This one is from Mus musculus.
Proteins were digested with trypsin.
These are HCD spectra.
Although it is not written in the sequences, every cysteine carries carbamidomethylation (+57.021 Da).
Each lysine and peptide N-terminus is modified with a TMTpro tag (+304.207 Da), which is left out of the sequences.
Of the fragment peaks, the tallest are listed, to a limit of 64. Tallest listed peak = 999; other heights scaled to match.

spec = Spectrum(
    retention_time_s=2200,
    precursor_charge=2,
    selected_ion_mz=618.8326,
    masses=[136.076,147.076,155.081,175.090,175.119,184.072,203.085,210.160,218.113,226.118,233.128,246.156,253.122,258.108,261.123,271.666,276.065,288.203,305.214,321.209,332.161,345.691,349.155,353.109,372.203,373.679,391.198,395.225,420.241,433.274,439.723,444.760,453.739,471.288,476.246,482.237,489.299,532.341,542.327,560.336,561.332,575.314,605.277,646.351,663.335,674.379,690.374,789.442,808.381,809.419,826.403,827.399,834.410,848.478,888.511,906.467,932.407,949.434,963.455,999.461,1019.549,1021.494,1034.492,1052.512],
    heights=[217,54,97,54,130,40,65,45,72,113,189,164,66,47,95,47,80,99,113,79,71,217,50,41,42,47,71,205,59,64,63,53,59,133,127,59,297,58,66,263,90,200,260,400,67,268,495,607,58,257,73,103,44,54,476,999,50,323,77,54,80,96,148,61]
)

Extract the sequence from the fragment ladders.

Precursor m/z = 618.8326, charge = 2+, neutral mass = 1235.651 Da.

y series, read from the C-terminus, beginning at water plus a proton (19.018):
y(n) 147.076: +128.058 = possibly Q, or A + G
y(n) 218.113: +71.037 = A
y(n) 349.155: +131.042 = M
Step from the last y ion to MH+: 887.50 = a stretch that the mass alone does not identify

For the b series, read from the N-terminus and start from a proton (1.007):
b1 433.274: +432.267 = Q with the terminal +304.21
b2 561.332: +128.058 = Q
b3 690.374: +129.042 = E
b4 789.442: +99.068 = V
b5 888.511: +99.069 = V
b6 1019.549: +131.038 = M
Gap between the last b ion and the whole peptide (MH+, less water): 199.10 = possibly A + Q

Together the steps give QQEVVMA[gap 128.058], with each open stretch written as its mass.

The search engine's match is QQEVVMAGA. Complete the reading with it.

128.058: GA, 128.059 by calculation
Peptide mass: 1235.650 Da (calculated).

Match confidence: 0.99
Fragment ions:
y2	147.076
y3	218.113
tag ion	305.214
y4	349.155
b1	433.274
b2	561.332
b3	690.374
b4	789.442
b5	888.511
b6	1019.549